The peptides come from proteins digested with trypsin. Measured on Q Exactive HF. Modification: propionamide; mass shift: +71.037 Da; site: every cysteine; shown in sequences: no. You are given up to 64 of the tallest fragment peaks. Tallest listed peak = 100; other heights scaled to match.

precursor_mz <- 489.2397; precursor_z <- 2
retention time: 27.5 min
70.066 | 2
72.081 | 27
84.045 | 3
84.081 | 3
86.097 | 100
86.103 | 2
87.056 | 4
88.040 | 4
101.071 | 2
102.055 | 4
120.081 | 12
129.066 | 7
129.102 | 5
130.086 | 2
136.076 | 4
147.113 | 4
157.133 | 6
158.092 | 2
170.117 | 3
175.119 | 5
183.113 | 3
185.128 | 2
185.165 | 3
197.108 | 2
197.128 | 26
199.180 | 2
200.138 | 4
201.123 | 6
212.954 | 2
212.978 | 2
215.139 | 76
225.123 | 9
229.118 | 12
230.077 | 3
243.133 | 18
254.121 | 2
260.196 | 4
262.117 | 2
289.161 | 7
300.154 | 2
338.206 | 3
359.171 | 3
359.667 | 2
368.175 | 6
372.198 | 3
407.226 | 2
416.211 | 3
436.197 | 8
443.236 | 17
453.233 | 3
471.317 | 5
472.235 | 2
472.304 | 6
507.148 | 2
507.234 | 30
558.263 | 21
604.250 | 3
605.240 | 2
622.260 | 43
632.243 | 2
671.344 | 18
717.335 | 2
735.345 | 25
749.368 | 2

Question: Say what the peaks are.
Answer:
mz,ion
175.12,y1
289.16,y2
436.20,y3
507.23,y4
254.12,y4++
622.26,y5
735.35,y6
368.18,y6++
243.13,b2
158.09,y1-NH3
372.20,y3-CH4SO
443.24,y4-CH4SO
558.26,y5-CH4SO
604.25,y5-H2O
605.24,y5-NH3
671.34,y6-CH4SO
717.34,y6-H2O
359.17,y6-H2O++
359.67,y6-NH3++
225.12,b2-H2O
338.21,b3-H2O
453.23,b4-H2O
102.06,a1
215.14,a2
201.12,int(LD-CO)
229.12,int(LD)
300.15,int(LDA)
84.05,imm(E-H2O)
86.10,imm(L/I)
87.06,imm(N)
88.04,imm(D)

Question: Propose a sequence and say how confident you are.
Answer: {"EILDAM[Oxidation]NR": 0.99}

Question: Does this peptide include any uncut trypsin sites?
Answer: No missed sites.